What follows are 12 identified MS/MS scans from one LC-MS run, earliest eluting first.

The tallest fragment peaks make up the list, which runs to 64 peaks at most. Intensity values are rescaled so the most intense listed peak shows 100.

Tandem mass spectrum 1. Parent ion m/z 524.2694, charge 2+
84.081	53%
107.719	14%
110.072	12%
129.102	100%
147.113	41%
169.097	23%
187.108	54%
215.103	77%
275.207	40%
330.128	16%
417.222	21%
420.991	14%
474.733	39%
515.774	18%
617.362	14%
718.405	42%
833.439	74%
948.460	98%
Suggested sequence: VDDTNEVKK
Chance of being right: 99%
Molecular formula: C43H74N12O18 | Bond coverage: 6 of 8 | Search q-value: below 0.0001
Ions assigned: immonium K-NH3 (84.081) | y1-H2O (129.102) | y1 (147.113) | a2 (187.108) | b2 (215.103) | y2 (275.207) | b3 (330.128) | y7(2+) (417.222) | y8(2+) (474.733) | y5 (617.362) | y6 (718.405) | y7 (833.439) | y8 (948.460)

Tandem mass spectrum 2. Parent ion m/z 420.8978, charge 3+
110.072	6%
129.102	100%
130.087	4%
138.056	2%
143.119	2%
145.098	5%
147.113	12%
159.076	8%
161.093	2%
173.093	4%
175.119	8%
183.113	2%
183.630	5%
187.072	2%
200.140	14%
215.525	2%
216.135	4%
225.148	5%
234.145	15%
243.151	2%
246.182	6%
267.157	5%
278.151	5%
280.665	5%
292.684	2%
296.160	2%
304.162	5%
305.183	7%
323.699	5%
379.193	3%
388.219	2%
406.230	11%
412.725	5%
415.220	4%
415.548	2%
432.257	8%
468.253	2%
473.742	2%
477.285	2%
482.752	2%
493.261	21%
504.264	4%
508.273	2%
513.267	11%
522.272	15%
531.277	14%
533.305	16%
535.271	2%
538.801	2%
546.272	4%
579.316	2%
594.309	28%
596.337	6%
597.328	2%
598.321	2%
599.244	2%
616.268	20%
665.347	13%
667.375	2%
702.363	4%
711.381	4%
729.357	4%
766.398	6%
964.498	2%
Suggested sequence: AKPPTTATSTASK
Chance of being right: 99%
Molecular formula: C53H93N15O20 | Bond coverage: 10 of 12 | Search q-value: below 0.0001
Ions assigned: y1-H2O (129.102) | y1-NH3 (130.087) | y1 (147.113) | b2-NH3 (183.113) | b2 (200.140) | y2-H2O (216.135) | y2 (234.145) | int(PPT-H2O) (278.151) | int(PPT) (296.160) | y3 (305.183) | y4-H2O (388.219) | y4 (406.230) | parent-NH3(3+) (415.220) | y10-H2O(2+) (473.742) | b5-H2O (477.285) | y10(2+) (482.752) | y5 (493.261) | y11-H2O(2+) (522.272) | y11(2+) (531.277) | b6-NH3 (579.316) | y6 (594.309) | b6 (596.337) | y7 (665.347) | b7 (667.375) | y8 (766.398) | y10 (964.498)

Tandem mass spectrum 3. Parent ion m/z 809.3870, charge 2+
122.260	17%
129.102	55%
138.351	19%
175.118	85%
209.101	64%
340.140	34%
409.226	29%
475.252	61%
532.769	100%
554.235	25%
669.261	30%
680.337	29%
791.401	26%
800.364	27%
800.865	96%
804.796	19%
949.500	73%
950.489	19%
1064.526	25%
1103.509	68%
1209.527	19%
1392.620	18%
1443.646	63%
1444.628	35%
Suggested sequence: AHMVDDAQNARPHR
Chance of being right: 90%
Molecular formula: C65H104N26O21S | Bond coverage: 6 of 13 | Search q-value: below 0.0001
Ions assigned: y1 (175.118) | b2 (209.101) | b3 (340.140) | y3 (409.226) | y8(2+) (475.252) | y9(2+) (532.769) | b5 (554.235) | b6 (669.261) | parent-H2O(2+) (800.364) | parent-NH3(2+) (800.865) | y8 (949.500) | y9 (1064.526) | b11 (1209.527) | y12-NH3 (1392.620) | b13 (1443.646)

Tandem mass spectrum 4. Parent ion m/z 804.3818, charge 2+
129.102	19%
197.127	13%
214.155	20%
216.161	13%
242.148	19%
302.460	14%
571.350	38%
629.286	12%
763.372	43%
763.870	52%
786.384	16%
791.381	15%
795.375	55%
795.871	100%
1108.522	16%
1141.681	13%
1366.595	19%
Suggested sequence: QLEEEQAM[Oxidation]KETQK
Chance of being right: 90%
Molecular formula: C65H110N18O27S | Bond coverage: 3 of 12 | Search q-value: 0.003
Ions assigned: y1-H2O (129.102) | a2 (214.155) | b2 (242.148) | b5 (629.286) | y6-NH3 (763.372) | parent-H2O(2+) (795.375) | parent-NH3(2+) (795.871) | y9 (1108.522) | y11 (1366.595)

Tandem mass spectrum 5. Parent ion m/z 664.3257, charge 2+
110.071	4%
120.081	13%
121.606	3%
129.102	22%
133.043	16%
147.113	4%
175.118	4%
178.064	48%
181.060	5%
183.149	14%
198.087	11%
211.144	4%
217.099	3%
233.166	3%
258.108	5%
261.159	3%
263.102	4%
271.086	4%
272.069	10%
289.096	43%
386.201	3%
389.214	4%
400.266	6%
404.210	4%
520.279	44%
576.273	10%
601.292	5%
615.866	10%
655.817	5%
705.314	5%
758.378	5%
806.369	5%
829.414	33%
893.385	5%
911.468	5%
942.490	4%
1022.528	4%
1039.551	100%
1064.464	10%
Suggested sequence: C[Carbamidomethyl]QPIAENDRPK
Chance of being right: 99%
Molecular formula: C54H90N18O19S | Bond coverage: 6 of 10 | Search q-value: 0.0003
Ions assigned: y1-H2O (129.102) | a1 (133.043) | y1 (147.113) | int(PI-CO) (183.149) | int(PI) (211.144) | b2-H2O (271.086) | b2-NH3 (272.069) | b2 (289.096) | y3 (400.266) | y9(2+) (520.279) | y6 (758.378) | y7 (829.414) | y8 (942.490) | y9-NH3 (1022.528) | y9 (1039.551)

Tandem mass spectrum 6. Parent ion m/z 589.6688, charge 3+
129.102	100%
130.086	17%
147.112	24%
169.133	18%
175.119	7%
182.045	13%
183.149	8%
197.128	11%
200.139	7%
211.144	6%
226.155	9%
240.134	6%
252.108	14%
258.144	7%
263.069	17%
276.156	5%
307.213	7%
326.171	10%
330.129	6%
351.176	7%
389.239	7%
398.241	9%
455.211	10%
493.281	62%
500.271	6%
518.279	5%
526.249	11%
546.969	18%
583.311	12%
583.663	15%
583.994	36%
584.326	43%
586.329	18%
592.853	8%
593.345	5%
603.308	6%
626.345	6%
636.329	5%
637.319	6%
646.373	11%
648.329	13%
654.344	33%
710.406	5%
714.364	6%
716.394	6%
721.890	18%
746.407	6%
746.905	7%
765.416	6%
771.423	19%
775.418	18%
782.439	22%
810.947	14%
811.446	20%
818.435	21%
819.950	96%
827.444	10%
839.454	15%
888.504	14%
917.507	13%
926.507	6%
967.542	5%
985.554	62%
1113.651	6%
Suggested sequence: KPVEEAKPLEKELEK
Chance of being right: 99%
Molecular formula: C79H135N19O26 | Bond coverage: 13 of 14 | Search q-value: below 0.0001
Ions assigned: y1-H2O (129.102) | y1-NH3 (130.086) | y1 (147.112) | int(PV-CO) (169.133) | int(PL-CO) (183.149) | int(PV) (197.128) | int(AK) (200.139) | int(PL) (211.144) | b2 (226.155) | y2-H2O (258.144) | y2 (276.156) | b3-H2O (307.213) | int(PVE) (326.171) | int(EEA) (330.129) | y3 (389.239) | int(PVEE) (455.211) | y8(2+) (493.281) | y4-H2O (500.271) | y4 (518.279) | int(PVEEA) (526.249) | y14(3+) (546.969) | b5 (583.311) | parent-H2O(3+) (583.663) | parent-NH3(3+) (583.994) | parent-NH3(3+) isotope (584.326) | y10(2+) (592.853) | a6 (626.345) | b6-H2O (636.329) | b6-NH3 (637.319) | y5 (646.373) | b6 (654.344) | int(PLEKEL) (710.406) | y12(2+) (721.890) | b7-NH3 (765.416) | y13(2+) (771.423) | y6 (775.418) | b7 (782.439) | b14(2+) (810.947) | b14(2+) isotope (811.446) | y14(2+) (819.950) | y7 (888.504) | y8-H2O (967.542) | y8 (985.554) | y9 (1113.651)

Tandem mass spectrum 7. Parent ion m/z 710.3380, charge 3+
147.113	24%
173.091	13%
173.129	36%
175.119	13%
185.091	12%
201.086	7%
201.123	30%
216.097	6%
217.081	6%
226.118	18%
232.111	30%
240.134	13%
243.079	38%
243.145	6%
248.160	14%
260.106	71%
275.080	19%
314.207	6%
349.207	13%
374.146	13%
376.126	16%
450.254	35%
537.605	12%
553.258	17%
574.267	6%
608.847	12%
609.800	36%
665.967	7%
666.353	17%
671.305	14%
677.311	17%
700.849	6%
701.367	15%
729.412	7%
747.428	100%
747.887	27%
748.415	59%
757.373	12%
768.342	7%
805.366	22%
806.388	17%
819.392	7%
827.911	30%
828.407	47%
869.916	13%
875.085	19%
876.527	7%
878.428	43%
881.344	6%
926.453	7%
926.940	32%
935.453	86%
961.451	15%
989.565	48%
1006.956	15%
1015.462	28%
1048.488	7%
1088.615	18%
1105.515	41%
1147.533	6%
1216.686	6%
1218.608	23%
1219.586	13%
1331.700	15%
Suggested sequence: VC[Carbamidomethyl]NTC[Carbamidomethyl]YDQVNKPTVTTTK
Chance of being right: 99%
Molecular formula: C88H145N25O32S2 | Bond coverage: 14 of 17 | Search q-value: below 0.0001
Ions assigned: y1 (147.113) | int(TV-CO) (173.129) | int(TV) (201.123) | int(NT) (216.097) | a2 (232.111) | int(NK) (243.145) | y2 (248.160) | b2 (260.106) | int(C[Carbamidomethyl]N) (275.080) | y3 (349.207) | b3 (374.146) | int(C[Carbamidomethyl]NT) (376.126) | y4 (450.254) | y11(2+) (608.847) | y12(2+) (666.353) | y17(3+) (677.311) | y7-H2O (729.412) | y7 (747.428) | y13(2+) (747.887) | y14-NH3(2+) (819.392) | y14(2+) (827.911) | y14(2+) isotope (828.407) | y15-NH3(2+) (869.916) | y15(2+) (878.428) | y16-H2O(2+) (926.453) | y16-NH3(2+) (926.940) | y16(2+) (935.453) | y9 (989.565) | y17-NH3(2+) (1006.956) | y17(2+) (1015.462) | y10 (1088.615) | y11 (1216.686) | y12 (1331.700)

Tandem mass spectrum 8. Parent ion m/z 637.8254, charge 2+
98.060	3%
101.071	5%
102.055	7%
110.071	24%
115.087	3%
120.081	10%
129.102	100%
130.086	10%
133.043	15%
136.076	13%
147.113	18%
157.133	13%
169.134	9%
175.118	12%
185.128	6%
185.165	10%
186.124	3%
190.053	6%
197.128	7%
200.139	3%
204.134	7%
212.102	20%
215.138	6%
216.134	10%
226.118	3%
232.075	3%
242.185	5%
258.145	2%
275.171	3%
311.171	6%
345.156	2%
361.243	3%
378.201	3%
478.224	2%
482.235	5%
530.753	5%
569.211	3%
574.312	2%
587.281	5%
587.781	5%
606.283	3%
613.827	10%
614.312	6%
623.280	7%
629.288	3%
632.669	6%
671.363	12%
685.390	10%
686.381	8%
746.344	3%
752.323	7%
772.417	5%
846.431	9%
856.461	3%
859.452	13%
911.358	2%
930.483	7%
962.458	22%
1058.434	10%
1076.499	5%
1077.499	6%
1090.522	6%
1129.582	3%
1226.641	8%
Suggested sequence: ALC[Carbamidomethyl]ASSPELAQK
Chance of being right: 99%
Molecular formula: C53H91N15O19S | Bond coverage: 7 of 11 | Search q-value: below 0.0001
Ions assigned: immonium Q (101.071) | immonium E (102.055) | y1-H2O (129.102) | y1-NH3 (130.086) | immonium C(cam) (133.043) | y1 (147.113) | a2 (157.133) | b2 (185.128) | y2-NH3 (258.145) | y2 (275.171) | b3 (345.156) | y7-NH3(2+) (378.201) | y6 (685.390) | y7 (772.417) | y8 (859.452) | y9 (930.483) | y10 (1090.522)
Further peaks fit a co-eluting peptide: KLDNSKPPSVSDALQQGK [z=3] - y2 (204.134) | b2 (242.185) | b6 (686.381) | y8 (846.431) | y11 (1129.582) | y12 (1226.641)

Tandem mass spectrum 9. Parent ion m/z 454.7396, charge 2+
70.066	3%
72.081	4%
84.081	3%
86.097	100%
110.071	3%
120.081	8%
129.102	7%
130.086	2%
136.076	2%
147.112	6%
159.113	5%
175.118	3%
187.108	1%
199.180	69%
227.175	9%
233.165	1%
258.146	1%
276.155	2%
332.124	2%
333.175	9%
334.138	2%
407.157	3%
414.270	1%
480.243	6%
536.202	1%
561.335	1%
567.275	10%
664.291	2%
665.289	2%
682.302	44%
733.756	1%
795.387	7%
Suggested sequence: LIDSFGEK
Chance of being right: 99%
Molecular formula: C41H65N9O14 | Bond coverage: 7 of 7 | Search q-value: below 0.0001
Ions assigned: immonium K-NH3 (84.081) | immonium L/I (86.097) | immonium F (120.081) | y1-H2O (129.102) | y1-NH3 (130.086) | y1 (147.112) | a2 (199.180) | b2 (227.175) | y2-H2O (258.146) | y2 (276.155) | y3 (333.175) | int(FGE) (334.138) | int(DSFG) (407.157) | y4 (480.243) | y5 (567.275) | y6-H2O (664.291) | y6 (682.302) | y7 (795.387)

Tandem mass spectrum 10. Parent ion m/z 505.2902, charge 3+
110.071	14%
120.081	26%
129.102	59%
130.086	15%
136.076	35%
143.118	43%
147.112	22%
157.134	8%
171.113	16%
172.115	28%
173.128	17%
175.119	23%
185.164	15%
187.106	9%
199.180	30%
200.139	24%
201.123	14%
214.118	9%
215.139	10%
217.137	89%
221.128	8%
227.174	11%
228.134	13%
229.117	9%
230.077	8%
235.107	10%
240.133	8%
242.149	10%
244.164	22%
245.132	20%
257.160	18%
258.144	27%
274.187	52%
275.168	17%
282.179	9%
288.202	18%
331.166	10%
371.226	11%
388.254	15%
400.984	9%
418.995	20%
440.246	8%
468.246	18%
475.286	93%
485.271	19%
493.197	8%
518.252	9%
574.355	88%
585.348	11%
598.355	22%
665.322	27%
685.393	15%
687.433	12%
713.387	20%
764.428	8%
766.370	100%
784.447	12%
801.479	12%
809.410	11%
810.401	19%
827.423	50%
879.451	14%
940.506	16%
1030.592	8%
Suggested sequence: KIENLDNLVSLQK
Chance of being right: 99%
Molecular formula: C66H116N18O22 | Bond coverage: 10 of 12 | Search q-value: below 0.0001
Ions assigned: y1-H2O (129.102) | y1-NH3 (130.086) | y1 (147.112) | y2-H2O (257.160) | y2-NH3 (258.144) | y2 (275.168) | b3 (371.226) | y3 (388.254) | b4-NH3 (468.246) | y4 (475.286) | b4 (485.271) | y5 (574.355) | b5 (598.355) | y6 (687.433) | b6 (713.387) | y7-NH3 (784.447) | y7 (801.479) | b7-H2O (809.410) | b7-NH3 (810.401) | b7 (827.423) | b8 (940.506)

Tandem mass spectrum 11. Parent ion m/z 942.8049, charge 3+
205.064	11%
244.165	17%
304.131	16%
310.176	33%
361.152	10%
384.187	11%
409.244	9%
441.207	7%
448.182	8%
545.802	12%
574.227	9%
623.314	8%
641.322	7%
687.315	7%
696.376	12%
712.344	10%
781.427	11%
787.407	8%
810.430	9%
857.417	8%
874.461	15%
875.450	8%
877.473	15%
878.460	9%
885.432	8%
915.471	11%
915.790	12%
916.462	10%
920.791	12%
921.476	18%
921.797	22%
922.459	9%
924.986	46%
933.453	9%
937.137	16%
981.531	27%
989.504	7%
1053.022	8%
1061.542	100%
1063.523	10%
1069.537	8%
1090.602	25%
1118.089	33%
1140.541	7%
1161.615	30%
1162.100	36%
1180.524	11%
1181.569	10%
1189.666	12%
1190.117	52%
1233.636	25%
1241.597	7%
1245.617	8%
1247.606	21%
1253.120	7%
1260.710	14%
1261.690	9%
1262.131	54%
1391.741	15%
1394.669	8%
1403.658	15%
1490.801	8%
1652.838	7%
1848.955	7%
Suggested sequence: VGM[Oxidation]GSGSIC[Carbamidomethyl]ITQEVMAVGRPQATAVYK
Chance of being right: 99%
Molecular formula: C119H200N34O39S3 | Bond coverage: 18 of 26 | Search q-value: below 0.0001
Ions assigned: int(GM[Oxidation]) (205.064) | b3 (304.131) | y2 (310.176) | b4 (361.152) | b5-CH4SO (384.187) | y3 (409.244) | b6-CH4SO (441.207) | b5 (448.182) | y10(2+) (545.802) | b7-H2O (574.227) | b8-CH4SO (641.322) | b8-H2O (687.315) | y13(2+) (696.376) | y15(2+) (810.430) | y16(2+) (874.461) | y8 (877.473) | y17-NH3(2+) (916.462) | y17(2+) (924.986) | parent-NH3(3+) (937.137) | y18(2+) (981.531) | y19-NH3(2+) (1053.022) | y19(2+) (1061.542) | y10 (1090.602) | y20(2+) (1118.089) | y21(2+) (1161.615) | y11 (1189.666) | y22(2+) (1190.117) | y23(2+) (1233.636) | y24-H2O(2+) (1253.120) | y12 (1260.710) | y24(2+) (1262.131) | y13 (1391.741) | y14 (1490.801) | y17 (1848.955)

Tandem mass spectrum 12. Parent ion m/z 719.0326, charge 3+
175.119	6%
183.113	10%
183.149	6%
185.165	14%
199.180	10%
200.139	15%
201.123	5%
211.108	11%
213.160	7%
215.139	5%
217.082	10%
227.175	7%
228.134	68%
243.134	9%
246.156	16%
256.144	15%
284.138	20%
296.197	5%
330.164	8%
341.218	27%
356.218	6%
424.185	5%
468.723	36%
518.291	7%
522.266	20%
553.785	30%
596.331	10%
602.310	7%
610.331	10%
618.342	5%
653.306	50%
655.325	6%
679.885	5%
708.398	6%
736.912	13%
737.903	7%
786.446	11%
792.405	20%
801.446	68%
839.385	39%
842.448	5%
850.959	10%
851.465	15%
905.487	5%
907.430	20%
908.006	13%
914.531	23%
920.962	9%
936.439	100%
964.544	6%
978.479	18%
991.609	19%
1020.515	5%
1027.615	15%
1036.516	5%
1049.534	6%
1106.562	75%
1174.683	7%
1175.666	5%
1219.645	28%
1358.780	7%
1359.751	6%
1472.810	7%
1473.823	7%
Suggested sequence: AKDFRPLYDIPWMFEAR
Chance of being right: 99%
Molecular formula: C102H147N25O25S | Bond coverage: 10 of 16 | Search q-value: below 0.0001
Ions assigned: y1 (175.119) | b2-NH3 (183.113) | b2 (200.139) | y2 (246.156) | int(PW-CO) (256.144) | int(PW) (284.138) | y7(2+) (468.723) | y4 (522.266) | b9(2+) (553.785) | b10(2+) (610.331) | b5 (618.342) | y5 (653.306) | y6 (839.385) | y14(2+) (920.962) | y7 (936.439) | y15(2+) (978.479) | b9 (1106.562) | b10 (1219.645)
Further peaks fit a co-eluting peptide: LNIIEVGGPSFLLPSVQKDK [z=3] - b2 (228.134) | b3 (341.218) | y4 (518.291) | y7 (801.446) | y8 (914.531) | y9 (1027.615) | y10 (1174.683) | y14 (1472.810)

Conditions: Biological source: Nasonia vitripennis. The enzyme used for digestion was trypsin. The mass spectrometer used for acquisition was Q Exactive HF.